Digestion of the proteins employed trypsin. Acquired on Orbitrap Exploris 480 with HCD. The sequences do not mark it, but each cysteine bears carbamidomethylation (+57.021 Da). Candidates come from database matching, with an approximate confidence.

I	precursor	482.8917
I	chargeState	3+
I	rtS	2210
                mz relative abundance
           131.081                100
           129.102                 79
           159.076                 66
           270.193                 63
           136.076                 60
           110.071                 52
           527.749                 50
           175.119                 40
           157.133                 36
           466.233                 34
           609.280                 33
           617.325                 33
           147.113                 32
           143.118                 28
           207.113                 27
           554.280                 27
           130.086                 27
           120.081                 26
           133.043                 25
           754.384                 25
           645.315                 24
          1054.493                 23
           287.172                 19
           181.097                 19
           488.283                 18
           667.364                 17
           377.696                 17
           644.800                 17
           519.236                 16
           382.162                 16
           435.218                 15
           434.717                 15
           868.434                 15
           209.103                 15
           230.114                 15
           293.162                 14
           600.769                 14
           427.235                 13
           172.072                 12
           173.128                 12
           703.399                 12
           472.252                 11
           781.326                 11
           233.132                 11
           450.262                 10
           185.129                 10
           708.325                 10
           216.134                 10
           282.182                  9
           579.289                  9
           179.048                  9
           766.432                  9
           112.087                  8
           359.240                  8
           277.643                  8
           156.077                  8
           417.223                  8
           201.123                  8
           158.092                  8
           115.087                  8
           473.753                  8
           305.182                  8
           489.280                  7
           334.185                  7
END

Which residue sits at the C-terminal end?
Residue: arginine (R).

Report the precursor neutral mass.
The expression (m/z − 1.00728) × 3 evaluates to 1445.653 Da.

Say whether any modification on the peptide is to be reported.
No, nothing to report.

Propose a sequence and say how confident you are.
1) SAAYGENHEEIAR: 99%

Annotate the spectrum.
175.119 (y1); 359.240 (y3); 488.283 (y4); 617.325 (y5); 754.384 (y6); 377.696 (y6^2+); 868.434 (y7); 434.717 (y7^2+); 1054.493 (y9); 527.749 (y9^2+); 609.280 (y10^2+); 644.800 (y11^2+); 159.076 (b2); 230.114 (b3); 158.092 (y1-17); 519.236 (y9-17^2+); 600.769 (y10-17^2+); 131.081 (a2); 157.133 (int. IA-28); 185.129 (int. IA); 110.071 (imm(H)); 112.087 (imm(R-17)); 136.076 (imm(Y)); 435.218 (y7^2+ M+1)

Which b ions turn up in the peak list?
b2 and b3.

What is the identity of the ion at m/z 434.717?
The annotation at m/z 434.717 is y7^2+, which stands for the last 7 residues (NHEEIAR), charge 2+.

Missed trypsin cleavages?
Zero missed sites.